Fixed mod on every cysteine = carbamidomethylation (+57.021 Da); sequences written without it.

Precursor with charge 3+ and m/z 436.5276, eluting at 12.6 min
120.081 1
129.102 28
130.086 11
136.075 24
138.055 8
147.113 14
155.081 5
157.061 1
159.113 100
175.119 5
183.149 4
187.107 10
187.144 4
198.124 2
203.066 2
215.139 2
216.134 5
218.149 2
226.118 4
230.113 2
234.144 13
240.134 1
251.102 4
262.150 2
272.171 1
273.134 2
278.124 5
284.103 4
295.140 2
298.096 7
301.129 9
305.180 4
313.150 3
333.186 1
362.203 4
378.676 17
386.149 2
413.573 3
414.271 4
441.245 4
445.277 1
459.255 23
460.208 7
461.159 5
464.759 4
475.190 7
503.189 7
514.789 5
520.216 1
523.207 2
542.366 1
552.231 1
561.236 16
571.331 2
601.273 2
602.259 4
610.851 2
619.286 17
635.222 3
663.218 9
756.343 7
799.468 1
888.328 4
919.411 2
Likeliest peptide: SVSDYHCPGASK
Certainty: 99%
Other contenders: none close
Calculated mass: 1306.5612 Da | Precursor error: -0.2 ppm | Share of listed intensity explained: 78% | Taxon: Saccharomyces cerevisiae | Neutral mass: 1306.561 Da | Order taken from the database: S1-V2, S3-D4
Fragment annotation:
120.081 1 unassigned
129.102 28 y1-H2O
130.086 11 y1-NH3
136.075 24 immonium Y
138.055 8 unassigned
147.113 14 y1
155.081 5 PG internal
157.061 1 unassigned
159.113 100 a2
175.119 5 unassigned
183.149 4 unassigned
187.107 10 b2
187.144 4 unassigned
198.124 2 unassigned
203.066 2 SD internal
215.139 2 unassigned
216.134 5 y2-H2O
218.149 2 unassigned
226.118 4 PGA internal
230.113 2 unassigned
234.144 13 y2
240.134 1 unassigned
251.102 4 unassigned
262.150 2 unassigned
272.171 1 unassigned
273.134 2 YH-CO internal
278.124 5 unassigned
284.103 4 unassigned
295.140 2 unassigned
298.096 7 HC internal
301.129 9 YH internal
305.180 4 y3
313.150 3 PGAS internal
333.186 1 unassigned
362.203 4 y4
378.676 17 y7++
386.149 2 CPGA internal
413.573 3 unassigned
414.271 4 unassigned
441.245 4 y5-H2O
445.277 1 unassigned
459.255 23 y5
460.208 7 y8++
461.159 5 YHC internal
464.759 4 unassigned
475.190 7 unassigned
503.189 7 SDYH internal
514.789 5 unassigned
520.216 1 unassigned
523.207 2 unassigned
542.366 1 unassigned
552.231 1 b5
561.236 16 y10++
571.331 2 unassigned
601.273 2 y6-H2O
602.259 4 y6-NH3
610.851 2 unassigned
619.286 17 y6
635.222 3 unassigned
663.218 9 unassigned
756.343 7 y7
799.468 1 unassigned
888.328 4 unassigned
919.411 2 y8

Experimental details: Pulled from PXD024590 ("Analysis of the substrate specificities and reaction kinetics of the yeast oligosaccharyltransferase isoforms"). Species: Saccharomyces cerevisiae. Recorded for this sample: strain: BY4742 derivative; material: purified oligosaccharyltransferase complex; genotype: OST3 complex only (ost6 deletion, OST3 overexpression, OST4-1D4 tag); extract: tryptic peptides, EndoH deglycosylated. Proteolytic enzyme: trypsin. Acquisition: HCD on Q Exactive.